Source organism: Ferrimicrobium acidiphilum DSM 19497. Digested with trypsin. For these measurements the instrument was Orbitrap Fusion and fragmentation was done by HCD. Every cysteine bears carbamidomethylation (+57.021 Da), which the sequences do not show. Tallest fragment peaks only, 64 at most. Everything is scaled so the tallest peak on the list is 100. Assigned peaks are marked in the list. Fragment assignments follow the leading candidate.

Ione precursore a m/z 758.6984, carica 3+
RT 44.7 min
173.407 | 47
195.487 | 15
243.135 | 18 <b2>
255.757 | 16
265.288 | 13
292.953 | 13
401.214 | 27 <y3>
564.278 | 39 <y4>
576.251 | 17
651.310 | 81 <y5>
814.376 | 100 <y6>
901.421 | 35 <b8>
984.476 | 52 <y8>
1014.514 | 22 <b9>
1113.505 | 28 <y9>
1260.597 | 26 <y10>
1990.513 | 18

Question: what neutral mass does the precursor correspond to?
Mass (neutral) 2273.073 Da, computed as (m/z − 1.00728) × 3.

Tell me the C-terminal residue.
The residue is arginine (R).

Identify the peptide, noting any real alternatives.
  LEVDDTEVLFEGLYSYPER | 0.99

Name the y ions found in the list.
y3, y4, y5, y6, y8, y9 and y10.